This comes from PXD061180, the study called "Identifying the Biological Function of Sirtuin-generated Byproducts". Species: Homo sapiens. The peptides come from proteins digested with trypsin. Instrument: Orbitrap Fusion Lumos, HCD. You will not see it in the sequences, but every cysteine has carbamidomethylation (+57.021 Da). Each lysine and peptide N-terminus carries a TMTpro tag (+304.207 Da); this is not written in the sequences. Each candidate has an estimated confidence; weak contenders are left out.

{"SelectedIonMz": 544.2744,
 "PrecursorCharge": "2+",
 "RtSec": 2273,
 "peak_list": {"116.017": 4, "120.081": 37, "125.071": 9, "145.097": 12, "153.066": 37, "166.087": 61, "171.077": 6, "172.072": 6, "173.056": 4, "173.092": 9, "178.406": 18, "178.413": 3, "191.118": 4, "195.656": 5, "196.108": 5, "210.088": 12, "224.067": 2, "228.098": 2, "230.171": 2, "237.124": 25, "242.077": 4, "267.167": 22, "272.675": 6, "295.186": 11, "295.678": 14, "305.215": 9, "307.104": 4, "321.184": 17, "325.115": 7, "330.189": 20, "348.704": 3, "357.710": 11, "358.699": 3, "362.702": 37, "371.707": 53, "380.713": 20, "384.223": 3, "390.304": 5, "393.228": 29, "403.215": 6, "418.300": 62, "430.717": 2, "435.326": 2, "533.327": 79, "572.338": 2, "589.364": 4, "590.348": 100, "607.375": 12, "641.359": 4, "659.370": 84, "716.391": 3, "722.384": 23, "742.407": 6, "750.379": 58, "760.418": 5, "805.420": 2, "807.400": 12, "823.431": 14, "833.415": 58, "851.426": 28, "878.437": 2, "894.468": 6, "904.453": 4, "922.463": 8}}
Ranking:
#1 LDGCTAF - 0.99
Mods: only the fixed ones | Molecular formula: C41[13C]7H75N9[15N]2O15S | Theoretical neutral mass: 1086.5340 Da | Precursor error: +0.2 ppm | Backbone bonds with an ion: 6 of 6 | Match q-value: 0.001 | Protein match: Bifunctional 3'-phosphoadenosine 5'-phosphosulfate synthase 1 (PAPSS1, O43252) | Residues: 320-326 | Species: Homo sapiens | Measured neutral mass: 1086.534 Da | Termini: one end was not made by the enzyme | Stretches of unproven order: none
Peak labels: 120.081 = Imm-F; 145.097 = internal TA-28; 166.087 = y1; 173.056 = internal DG; 173.092 = internal TA; 237.124 = y2; 305.215 = cleaved tag; 390.304 = a1; 418.300 = b1; 533.327 = b2; 572.338 = b3-18; 590.348 = b3; 722.384 = a4; 750.379 = b4; 823.431 = a5; 833.415 = b5-18; 851.426 = b5; 894.468 = a6; 904.453 = b6-18; 922.463 = b6